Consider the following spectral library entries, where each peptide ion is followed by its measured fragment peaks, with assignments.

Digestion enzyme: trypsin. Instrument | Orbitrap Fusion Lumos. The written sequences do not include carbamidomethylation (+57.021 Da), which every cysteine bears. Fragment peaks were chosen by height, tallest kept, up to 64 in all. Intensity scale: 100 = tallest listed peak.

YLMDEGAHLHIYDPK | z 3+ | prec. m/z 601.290
244.165; 100 <y2>
136.076; 67 <imm Y>
249.159; 60 <a2>
1282.549; 41
277.154; 19 <b2>
1151.510; 17
738.341; 16
1525.708; 16 <y13>
226.155; 14 <y2-18>
129.102; 13 <y1-18>
1395.646; 13
147.113; 12 <y1>
891.376; 12
322.187; 12 <internal AHL>
754.319; 11
1036.484; 10
1004.460; 10
251.149; 9 <internal HL>
529.240; 9 <internal HIYD>
907.442; 8
110.071; 7 <imm H>
779.380; 7
286.138; 6
772.400; 6 <y6>
637.292; 6
285.134; 5
851.424; 5
257.139; 5
641.230; 5
508.251; 5
726.323; 5
1022.542; 4 <y8>
1638.802; 4 <y14>
1018.477; 4
641.779; 4
364.234; 4 <internal LHI>
760.336; 4
1167.521; 4 <b10>
934.472; 4
885.485; 4 <y7>
573.285; 3
130.086; 3 <y1-17>
863.381; 3
642.313; 3
1279.634; 3 <y11>
613.239; 3
952.484; 3
1167.509; 3
247.075; 3 <internal MD>
697.838; 3 <y12^2>
623.268; 3
454.226; 3
873.414; 3
859.483; 3
522.245; 2
976.469; 2
104.053; 2 <imm M>
938.459; 2
169.133; 2
217.137; 2
583.272; 2
635.343; 2 <y5>
223.155; 2 <internal HL-28>
1052.499; 2
P(correct): 0.99